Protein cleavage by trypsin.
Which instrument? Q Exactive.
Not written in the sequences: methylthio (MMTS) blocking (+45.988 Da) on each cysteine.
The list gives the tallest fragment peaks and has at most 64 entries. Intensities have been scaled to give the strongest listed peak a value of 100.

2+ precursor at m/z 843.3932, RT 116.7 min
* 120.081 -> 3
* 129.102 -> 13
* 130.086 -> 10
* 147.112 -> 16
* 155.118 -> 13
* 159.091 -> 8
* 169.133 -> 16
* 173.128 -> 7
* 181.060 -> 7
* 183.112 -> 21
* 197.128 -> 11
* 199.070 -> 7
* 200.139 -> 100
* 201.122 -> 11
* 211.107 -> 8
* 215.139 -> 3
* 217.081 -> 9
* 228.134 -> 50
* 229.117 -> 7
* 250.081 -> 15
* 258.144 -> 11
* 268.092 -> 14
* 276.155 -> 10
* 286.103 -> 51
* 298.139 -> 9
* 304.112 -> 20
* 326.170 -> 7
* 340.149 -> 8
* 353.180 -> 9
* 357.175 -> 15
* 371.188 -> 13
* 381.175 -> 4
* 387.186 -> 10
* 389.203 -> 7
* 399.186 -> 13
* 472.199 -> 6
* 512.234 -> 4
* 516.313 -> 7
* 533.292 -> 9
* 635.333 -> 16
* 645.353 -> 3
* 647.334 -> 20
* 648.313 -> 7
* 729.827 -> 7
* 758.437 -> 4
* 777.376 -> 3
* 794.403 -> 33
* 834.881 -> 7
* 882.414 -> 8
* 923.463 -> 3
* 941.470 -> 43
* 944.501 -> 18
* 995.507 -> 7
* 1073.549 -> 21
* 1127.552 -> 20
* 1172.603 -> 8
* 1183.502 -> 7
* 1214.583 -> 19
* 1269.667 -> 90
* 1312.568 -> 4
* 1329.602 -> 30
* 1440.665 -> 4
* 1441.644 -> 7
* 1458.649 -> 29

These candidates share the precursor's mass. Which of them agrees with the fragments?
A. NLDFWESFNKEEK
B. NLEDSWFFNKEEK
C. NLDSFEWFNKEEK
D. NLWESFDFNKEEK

B: NLEDSWFFNKEEK.

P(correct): 0.99
Fragment matches: y1 = 147.11, y2 = 276.16, y4 = 533.29, y5 = 647.33, y6 = 794.40, y7 = 941.47, y8 = 1127.55, y9 = 1214.58, y10 = 1329.60, y11 = 1458.65, y11^2 = 729.83, b2 = 228.13, b3 = 357.18, b4 = 472.20, y1-18 = 129.10, y1-17 = 130.09, y2-18 = 258.14, y3-18 = 387.19, y6-17 = 777.38, y7-18 = 923.46, b2-17 = 211.11, b3-17 = 340.15, a2 = 200.14, p-17^2 = 834.88, immonium F = 120.08, immonium W = 159.09
Looks chimeric with: ESSIPVEGELEQLQK, 2+, precursor 843.44. Ions: b2 = 217.08, b3 = 304.11, y4 = 516.31, y5 = 645.35, y6 = 758.44, y8 = 944.50, y9 = 1073.55, y11 = 1269.67